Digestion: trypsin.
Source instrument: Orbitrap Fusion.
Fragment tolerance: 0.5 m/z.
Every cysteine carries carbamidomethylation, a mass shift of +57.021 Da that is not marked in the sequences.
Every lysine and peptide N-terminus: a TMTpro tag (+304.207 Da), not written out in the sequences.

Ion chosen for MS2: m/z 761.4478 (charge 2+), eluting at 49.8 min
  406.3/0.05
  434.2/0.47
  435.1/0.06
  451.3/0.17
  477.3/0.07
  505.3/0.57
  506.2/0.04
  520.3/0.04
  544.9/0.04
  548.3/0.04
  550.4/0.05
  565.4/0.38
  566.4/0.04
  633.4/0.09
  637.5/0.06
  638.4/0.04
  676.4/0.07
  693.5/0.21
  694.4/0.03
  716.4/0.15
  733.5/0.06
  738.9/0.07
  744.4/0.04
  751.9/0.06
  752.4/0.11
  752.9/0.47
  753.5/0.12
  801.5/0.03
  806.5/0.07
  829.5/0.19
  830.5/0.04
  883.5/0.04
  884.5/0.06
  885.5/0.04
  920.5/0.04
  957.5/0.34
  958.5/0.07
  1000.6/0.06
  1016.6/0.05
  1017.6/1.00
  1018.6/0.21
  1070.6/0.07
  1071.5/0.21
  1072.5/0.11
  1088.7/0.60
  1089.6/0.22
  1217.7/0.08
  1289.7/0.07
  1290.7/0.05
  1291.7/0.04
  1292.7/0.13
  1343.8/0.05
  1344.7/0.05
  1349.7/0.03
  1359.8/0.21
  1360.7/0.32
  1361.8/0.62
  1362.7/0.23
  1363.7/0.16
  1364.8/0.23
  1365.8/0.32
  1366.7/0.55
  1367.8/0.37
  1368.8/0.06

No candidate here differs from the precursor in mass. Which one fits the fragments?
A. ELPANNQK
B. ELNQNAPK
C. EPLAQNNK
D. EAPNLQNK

Answer: D

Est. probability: 0.99
Labelled peaks: {"451.3": "y1", "565.4": "y2", "693.5": "y3", "806.5": "y4", "920.5": "y5", "1017.6": "y6", "1088.7": "y7", "544.9": "y7++", "434.2": "b1", "505.3": "b2", "716.4": "b4", "829.5": "b5", "957.5": "b6", "1071.5": "b7", "548.3": "y2-NH3", "676.4": "y3-NH3", "1000.6": "y6-NH3", "1070.6": "y7-H2O", "406.3": "a1", "477.3": "a2", "801.5": "a5", "752.4": "precursor-H2O++", "435.1": "b1 isotope", "506.2": "b2 isotope", "566.4": "y2 isotope", "694.4": "y3 isotope", "830.5": "b5 isotope", "958.5": "b6 isotope", "1018.6": "y6 isotope", "1072.5": "b7 isotope", "1089.6": "y7 isotope"}